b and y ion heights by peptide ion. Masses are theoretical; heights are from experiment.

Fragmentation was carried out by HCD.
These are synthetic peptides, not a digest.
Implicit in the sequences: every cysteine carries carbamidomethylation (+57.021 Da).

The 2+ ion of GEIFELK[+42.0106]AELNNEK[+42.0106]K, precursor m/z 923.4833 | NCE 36
147.113	13	y1
187.071	62	b2
300.155	87	b3
317.218	100	y2
446.261	21	y3
447.224	14	b4
530.271	5	b9++
560.304	58	y4
576.266	16	b5
674.347	60	y5
689.350	7	b6
787.431	54	y6
859.456	2	b7
916.473	46	y7
930.493	2	b8
987.511	89	y8
1157.616	48	y9
1270.700	25	y10
1399.743	13	y11
1546.811	5	y12

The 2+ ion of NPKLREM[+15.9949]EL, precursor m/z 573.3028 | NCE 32
132.102	4	y1
212.103	3	b2
340.198	3	b3
408.180	1	y3
443.234	2	b7++
453.282	2	b4
467.755	17	y7++
507.755	8	b8++
516.281	100	y8++
609.383	2	b5
693.324	10	y5
738.426	2	b6
806.408	31	y6
934.503	14	y7
1031.555	7	y8

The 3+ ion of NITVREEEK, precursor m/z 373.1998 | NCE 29
147.113	28	y1
228.134	2	b2
276.155	19	y2
345.674	18	y5++
395.209	36	y6++
405.198	5	y3
445.733	100	y7++
502.275	7	y8++
534.241	1	y4
690.342	7	y5
789.410	2	y6
890.458	4	y7

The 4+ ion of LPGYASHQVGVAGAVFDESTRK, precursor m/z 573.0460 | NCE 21
555.291	17	b11++
567.629	17	y16+++
668.846	33	y13++
693.680	83	y20+++
718.381	17	y14++
726.031	67	y21+++
726.357	100	b7

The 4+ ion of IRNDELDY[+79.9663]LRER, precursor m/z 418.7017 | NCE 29
175.119	10	y1
230.635	5	y3++
250.135	7	b4++
270.192	5	b2
287.177	7	y4++
304.162	4	y2
314.656	3	b5++
348.834	3	y7+++
384.235	7	b3
408.692	35	y5++
460.263	1	y3
466.205	100	y6++
499.262	35	b4
520.239	20	y11+++
522.747	58	y7++
587.269	3	y8++
628.305	30	b5
931.403	1	y6